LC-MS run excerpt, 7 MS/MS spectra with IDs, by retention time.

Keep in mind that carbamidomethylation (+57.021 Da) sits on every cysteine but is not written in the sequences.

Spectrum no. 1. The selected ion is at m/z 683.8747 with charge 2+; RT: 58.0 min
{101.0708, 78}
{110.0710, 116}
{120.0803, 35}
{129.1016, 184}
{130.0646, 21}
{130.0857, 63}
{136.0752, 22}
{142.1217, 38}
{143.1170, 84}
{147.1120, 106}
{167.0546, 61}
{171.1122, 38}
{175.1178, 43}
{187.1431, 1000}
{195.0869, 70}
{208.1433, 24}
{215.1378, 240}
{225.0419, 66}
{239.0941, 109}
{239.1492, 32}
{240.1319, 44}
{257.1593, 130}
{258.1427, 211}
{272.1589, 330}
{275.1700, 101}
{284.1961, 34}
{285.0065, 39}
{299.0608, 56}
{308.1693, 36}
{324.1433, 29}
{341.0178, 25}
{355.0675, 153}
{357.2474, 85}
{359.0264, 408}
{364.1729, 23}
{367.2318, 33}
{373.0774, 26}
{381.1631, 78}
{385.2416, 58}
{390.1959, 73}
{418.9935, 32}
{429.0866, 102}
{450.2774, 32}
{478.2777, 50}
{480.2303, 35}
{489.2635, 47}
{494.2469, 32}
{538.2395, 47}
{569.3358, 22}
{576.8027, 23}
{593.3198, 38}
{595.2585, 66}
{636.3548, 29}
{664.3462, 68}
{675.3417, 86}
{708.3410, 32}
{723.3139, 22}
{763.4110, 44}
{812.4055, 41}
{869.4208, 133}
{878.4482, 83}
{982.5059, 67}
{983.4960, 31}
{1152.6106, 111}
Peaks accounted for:
| m/z | ion |
|---|---|
| 147.11 | y1 |
| 275.17 | y2 |
| 390.20 | y3 |
| 489.26 | y4 |
| 675.34 | y5 |
| 812.41 | y6 |
| 869.42 | y7 |
| 982.51 | y8 |
| 1152.61 | y10 |
| 576.80 | y10++ |
| 215.14 | b2 |
| 272.16 | b3 |
| 385.24 | b4 |
| 129.10 | y1-H2O |
| 130.09 | y1-NH3 |
| 257.16 | y2-H2O |
| 258.14 | y2-NH3 |
| 367.23 | b4-H2O |
| 187.14 | a2 |
| 357.25 | a4 |
| 143.12 | internal IG-CO |
| 171.11 | internal IG |
| 195.09 | internal GH |
| 284.20 | internal IGL |
| 308.17 | internal IGH |
| 324.14 | internal HW |
| 381.16 | internal GHW |
| 480.23 | internal GHWV |
| 494.25 | internal IGHW |
| 538.24 | internal HWVD |
| 101.07 | Imm-Q |
| 110.07 | Imm-H |
Best hit: TIGLIGHWVDQK
Confidence: almost certain, 99%
Runners-up: none close
PTMs: none
Source protein: ATP citrate lyase, alpha subunit (aclA, A0A0K2G940)
Protein's organism: Nitrospira moscoviensis
Precursor neutral mass: 1365.735 Da

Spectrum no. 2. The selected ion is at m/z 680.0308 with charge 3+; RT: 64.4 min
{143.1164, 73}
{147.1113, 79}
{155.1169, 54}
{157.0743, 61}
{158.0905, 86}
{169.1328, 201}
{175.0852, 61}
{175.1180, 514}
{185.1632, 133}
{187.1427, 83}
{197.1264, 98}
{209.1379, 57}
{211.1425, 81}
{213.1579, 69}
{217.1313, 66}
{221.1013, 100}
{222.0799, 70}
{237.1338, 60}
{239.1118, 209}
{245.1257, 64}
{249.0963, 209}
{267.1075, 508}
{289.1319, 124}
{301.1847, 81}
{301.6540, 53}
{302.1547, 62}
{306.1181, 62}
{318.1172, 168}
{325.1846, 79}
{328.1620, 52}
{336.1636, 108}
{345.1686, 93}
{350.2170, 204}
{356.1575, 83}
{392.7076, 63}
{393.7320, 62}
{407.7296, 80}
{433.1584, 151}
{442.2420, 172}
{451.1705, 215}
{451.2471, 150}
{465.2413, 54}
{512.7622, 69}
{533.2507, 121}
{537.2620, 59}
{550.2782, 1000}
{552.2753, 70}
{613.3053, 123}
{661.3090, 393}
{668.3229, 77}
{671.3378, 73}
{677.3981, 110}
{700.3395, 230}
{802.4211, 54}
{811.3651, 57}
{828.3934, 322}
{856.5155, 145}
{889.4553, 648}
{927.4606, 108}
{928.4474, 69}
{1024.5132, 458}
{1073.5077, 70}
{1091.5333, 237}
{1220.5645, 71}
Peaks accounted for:
| m/z | ion |
|---|---|
| 175.12 | y1 |
| 613.31 | y5 |
| 700.34 | y6 |
| 828.39 | y7 |
| 927.46 | y8 |
| 1024.51 | y9 |
| 512.76 | y9++ |
| 213.16 | b2 |
| 350.22 | b3 |
| 677.40 | b6 |
| 407.73 | b7++ |
| 451.25 | b8++ |
| 158.09 | y1-NH3 |
| 811.37 | y7-NH3 |
| 442.24 | b8-H2O++ |
| 185.16 | a2 |
| 325.18 | internal PVQ |
| 465.24 | internal HVLD |
Best hit: VLHVLDHSLPVQSGYAFR
Confidence: almost certain, 99%
Runners-up: none close
PTMs: none
Source protein: Glycosyl transferase, group 1 (NITMOv2_3379, A0A0K2GFP0)
Protein's organism: Nitrospira moscoviensis
Precursor neutral mass: 2037.071 Da

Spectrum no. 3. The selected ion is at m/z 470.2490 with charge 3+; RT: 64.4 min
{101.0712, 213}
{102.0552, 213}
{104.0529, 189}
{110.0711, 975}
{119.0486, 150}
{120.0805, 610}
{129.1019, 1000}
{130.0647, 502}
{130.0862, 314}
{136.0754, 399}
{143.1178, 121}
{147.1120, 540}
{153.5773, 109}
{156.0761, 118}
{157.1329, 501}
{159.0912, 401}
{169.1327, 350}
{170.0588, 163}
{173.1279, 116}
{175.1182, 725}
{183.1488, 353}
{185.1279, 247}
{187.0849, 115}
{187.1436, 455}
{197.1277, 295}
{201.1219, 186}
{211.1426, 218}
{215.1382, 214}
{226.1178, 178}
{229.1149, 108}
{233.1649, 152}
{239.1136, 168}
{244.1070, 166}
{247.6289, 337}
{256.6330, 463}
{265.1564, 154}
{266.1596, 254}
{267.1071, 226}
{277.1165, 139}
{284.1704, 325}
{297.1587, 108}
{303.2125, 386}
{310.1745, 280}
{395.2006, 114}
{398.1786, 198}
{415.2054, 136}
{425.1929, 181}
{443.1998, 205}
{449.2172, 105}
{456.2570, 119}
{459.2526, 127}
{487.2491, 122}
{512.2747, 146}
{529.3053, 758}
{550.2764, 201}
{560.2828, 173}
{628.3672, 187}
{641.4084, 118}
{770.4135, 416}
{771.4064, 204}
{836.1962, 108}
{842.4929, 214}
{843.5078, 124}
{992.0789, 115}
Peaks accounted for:
| m/z | ion |
|---|---|
| 147.11 | y1 |
| 284.17 | y2 |
| 560.28 | y4 |
| 770.41 | y6 |
| 443.20 | b4 |
| 129.10 | y1-H2O |
| 130.09 | y1-NH3 |
| 266.16 | y2-H2O |
| 395.20 | y3-H2O |
| 239.11 | b3-H2O |
| 425.19 | b4-H2O |
| 101.07 | a1 |
| 415.21 | a4 |
| 487.25 | internal PLFE |
| 102.06 | Imm-E |
| 110.07 | Imm-H |
| 120.08 | Imm-F |
| 159.09 | Imm-W |
Best hit: QAGWPVPLFEHK
Confidence: highly likely, 90%
Runners-up: none close
PTMs: none
Source protein: Bifunctional protein PutA (putA, A0A0K2GCA8)
Protein's organism: Nitrospira moscoviensis
Precursor neutral mass: 1407.725 Da

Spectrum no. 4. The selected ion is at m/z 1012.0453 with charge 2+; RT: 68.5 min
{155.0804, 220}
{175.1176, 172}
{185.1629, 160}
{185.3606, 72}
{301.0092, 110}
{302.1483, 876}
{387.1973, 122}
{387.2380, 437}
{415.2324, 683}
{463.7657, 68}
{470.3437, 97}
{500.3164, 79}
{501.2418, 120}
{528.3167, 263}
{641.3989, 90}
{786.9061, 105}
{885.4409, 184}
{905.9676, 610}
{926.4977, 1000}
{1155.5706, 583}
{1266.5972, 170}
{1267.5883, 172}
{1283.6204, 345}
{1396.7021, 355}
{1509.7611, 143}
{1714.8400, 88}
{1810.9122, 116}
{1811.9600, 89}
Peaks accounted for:
| m/z | ion |
|---|---|
| 175.12 | y1 |
| 387.20 | y3 |
| 501.24 | y4 |
| 926.50 | y8 |
| 1155.57 | y11 |
| 1283.62 | y12 |
| 1396.70 | y13 |
| 1509.76 | y14 |
| 1810.91 | y17 |
| 905.97 | y17++ |
| 1266.60 | y12-NH3 |
| 185.16 | a2 |
| 155.08 | internal PG |
| 302.15 | internal PGF |
| 415.23 | internal PGFI |
| 528.32 | internal PGFII |
Best hit: IVPGFIIQGGDPLSKNPDR
Confidence: highly likely, 90%
Runners-up: none close
PTMs: none
Source protein: Peptidyl-prolyl cis-trans isomerase (ppiC, A0A0K2GG93)
Protein's organism: Nitrospira moscoviensis
Precursor neutral mass: 2022.076 Da

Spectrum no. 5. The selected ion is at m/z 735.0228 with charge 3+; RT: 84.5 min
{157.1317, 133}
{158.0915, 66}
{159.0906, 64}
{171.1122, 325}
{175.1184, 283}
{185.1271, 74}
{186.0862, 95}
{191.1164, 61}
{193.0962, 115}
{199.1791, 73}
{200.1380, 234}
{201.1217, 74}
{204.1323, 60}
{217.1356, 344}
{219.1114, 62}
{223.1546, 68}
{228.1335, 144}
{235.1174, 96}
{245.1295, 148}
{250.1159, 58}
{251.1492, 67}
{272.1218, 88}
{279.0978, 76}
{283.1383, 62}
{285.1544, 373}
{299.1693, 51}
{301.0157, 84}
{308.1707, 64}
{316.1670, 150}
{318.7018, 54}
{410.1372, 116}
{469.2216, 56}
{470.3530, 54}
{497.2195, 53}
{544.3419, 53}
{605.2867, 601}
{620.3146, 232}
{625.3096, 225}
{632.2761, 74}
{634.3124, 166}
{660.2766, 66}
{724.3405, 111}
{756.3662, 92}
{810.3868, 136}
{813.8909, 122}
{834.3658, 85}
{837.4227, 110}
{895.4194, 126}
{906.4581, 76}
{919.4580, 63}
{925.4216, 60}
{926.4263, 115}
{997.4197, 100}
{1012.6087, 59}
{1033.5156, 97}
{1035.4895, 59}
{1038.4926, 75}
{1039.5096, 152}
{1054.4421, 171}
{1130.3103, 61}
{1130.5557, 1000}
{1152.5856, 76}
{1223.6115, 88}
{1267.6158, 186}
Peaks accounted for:
| m/z | ion |
|---|---|
| 175.12 | y1 |
| 620.31 | y5 |
| 919.46 | y8 |
| 1130.56 | y10 |
| 1267.62 | y11 |
| 634.31 | y11++ |
| 171.11 | b2 |
| 285.15 | b3 |
| 158.09 | y1-NH3 |
| 245.13 | y4-NH3++ |
| 625.31 | y11-H2O++ |
| 283.14 | internal PNA |
| 299.17 | internal ANL |
Best hit: VANLYDM(ox)IHPNALDNMTVR
Confidence: highly likely, 90%
Runners-up: none close
PTMs: oxidation on M7
Source protein: Peroxiredoxin (bcp3, A0A0K2GCR5)
Protein's organism: Nitrospira moscoviensis
Precursor neutral mass: 2202.047 Da
Apparently also in the isolation window: GLHVMDALSEVGYNDPAMMR (3+, m/z 736.00): b3 308.17, y5 605.29, b7 724.34, b8 837.42, y8 997.42, y9 1054.44

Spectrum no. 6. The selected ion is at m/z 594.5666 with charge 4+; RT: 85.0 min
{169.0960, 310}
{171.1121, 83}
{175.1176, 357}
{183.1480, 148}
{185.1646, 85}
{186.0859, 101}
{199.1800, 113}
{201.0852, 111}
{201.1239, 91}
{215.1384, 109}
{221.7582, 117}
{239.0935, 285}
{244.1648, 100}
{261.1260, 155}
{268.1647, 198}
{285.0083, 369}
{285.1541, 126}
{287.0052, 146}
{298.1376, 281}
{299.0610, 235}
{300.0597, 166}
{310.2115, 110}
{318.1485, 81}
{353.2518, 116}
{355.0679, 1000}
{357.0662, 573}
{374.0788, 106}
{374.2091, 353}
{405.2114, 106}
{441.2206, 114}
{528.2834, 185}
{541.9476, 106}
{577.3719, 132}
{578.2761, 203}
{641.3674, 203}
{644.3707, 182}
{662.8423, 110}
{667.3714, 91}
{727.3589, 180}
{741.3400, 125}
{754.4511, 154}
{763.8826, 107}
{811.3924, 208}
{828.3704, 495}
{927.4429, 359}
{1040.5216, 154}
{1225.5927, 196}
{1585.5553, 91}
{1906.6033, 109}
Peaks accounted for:
| m/z | ion |
|---|---|
| 175.12 | y1 |
| 441.22 | y3 |
| 578.28 | y4 |
| 741.34 | y5 |
| 828.37 | y6 |
| 927.44 | y7 |
| 1040.52 | y8 |
| 1225.59 | y10 |
| 662.84 | y11++ |
| 727.36 | y12++ |
| 261.13 | b2 |
| 374.21 | b3 |
| 641.37 | b6 |
| 754.45 | b7 |
| 310.21 | b3-CH4SO |
| 577.37 | b6-CH4SO |
| 268.16 | internal PLG |
| 285.15 | internal VGQ |
| 298.14 | internal PAE |
Best hit: M(ox)ILPLGLPAEVGQIVSYHHER
Confidence: almost certain, 99%
Runners-up: none close
PTMs: oxidation on M1
Source protein: Putative Response regulator with HD domain (NITMOv2_1447, A0A0K2GAG8)
Protein's organism: Nitrospira moscoviensis
Precursor neutral mass: 2374.237 Da

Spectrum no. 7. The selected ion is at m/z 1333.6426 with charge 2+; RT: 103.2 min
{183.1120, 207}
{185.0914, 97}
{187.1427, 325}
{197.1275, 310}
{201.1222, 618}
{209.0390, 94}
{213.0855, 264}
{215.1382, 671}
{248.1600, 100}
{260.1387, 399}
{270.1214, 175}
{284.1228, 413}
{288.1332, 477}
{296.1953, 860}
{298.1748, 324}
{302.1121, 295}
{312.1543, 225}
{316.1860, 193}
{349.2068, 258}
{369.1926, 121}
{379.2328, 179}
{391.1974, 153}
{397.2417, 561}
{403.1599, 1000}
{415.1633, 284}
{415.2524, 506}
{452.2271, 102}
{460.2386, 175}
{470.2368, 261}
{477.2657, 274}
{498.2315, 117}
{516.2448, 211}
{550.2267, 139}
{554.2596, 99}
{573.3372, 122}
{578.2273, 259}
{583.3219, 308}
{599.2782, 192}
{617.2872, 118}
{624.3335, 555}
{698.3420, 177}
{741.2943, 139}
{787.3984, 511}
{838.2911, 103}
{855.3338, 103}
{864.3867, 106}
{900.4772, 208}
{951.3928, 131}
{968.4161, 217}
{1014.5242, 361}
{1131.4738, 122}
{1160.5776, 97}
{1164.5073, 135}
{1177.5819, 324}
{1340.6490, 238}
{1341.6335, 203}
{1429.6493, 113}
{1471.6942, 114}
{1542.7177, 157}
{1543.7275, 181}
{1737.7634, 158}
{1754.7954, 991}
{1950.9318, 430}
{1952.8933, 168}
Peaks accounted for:
| m/z | ion |
|---|---|
| 248.16 | y2 |
| 349.21 | y3 |
| 477.27 | y4 |
| 624.33 | y5 |
| 787.40 | y6 |
| 900.48 | y7 |
| 1014.52 | y8 |
| 1177.58 | y9 |
| 1340.65 | y10 |
| 1471.69 | y11 |
| 1542.72 | y12 |
| 1754.80 | y14 |
| 1950.93 | y16 |
| 201.12 | b2 |
| 415.25 | b4 |
| 460.24 | y4-NH3 |
| 1160.58 | y9-NH3 |
| 1737.76 | y14-NH3 |
| 183.11 | b2-H2O |
| 296.20 | b3-H2O |
| 397.24 | b4-H2O |
| 583.32 | b5-H2O |
| 698.34 | b6-H2O |
| 185.09 | internal DP-CO |
| 187.14 | internal TI-CO |
| 197.13 | internal PV |
| 213.09 | internal DP |
| 215.14 | internal TI |
| 260.14 | internal TW-CO |
| 270.12 | internal TW-H2O |
| 284.12 | internal PDA |
| 288.13 | internal TW |
| 298.17 | internal TIT-H2O |
| 302.11 | internal WD |
| 312.15 | internal DPV |
| 316.19 | internal TIT |
| 391.20 | internal YNL |
| 403.16 | internal TWD |
| 415.16 | internal PDAM |
| 498.23 | internal WDPV |
| 516.24 | internal ITWD |
| 554.26 | internal YYNL |
| 578.23 | internal PDAMY |
| 741.29 | internal PDAMYY |
| 1543.73 | y12 isotope |
Best hit: VTITWDPVPDAMYYNLYFQTTK
Confidence: almost certain, 99%
Runners-up: none close
PTMs: none
Source protein: Putative NHL repeat protein (NITMOv2_1342, A0A0K2G9Z7)
Protein's organism: Nitrospira moscoviensis
Precursor neutral mass: 2665.271 Da

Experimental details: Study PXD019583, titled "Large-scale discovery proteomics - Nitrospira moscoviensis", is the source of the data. The sample was taken from Nitrospira moscoviensis. Sample details: run type: fraction series; strain: M-1; genome: NZ_CP011801.1; material: cells; medium: NOB mineral salts medium with nitrite; setting: membrane bioreactor, steady state; extract: soluble protein fraction, high pH reversed-phase fractionated; fraction: high pH fraction 6. The enzyme used for digestion was trypsin. Spectra from Q Exactive.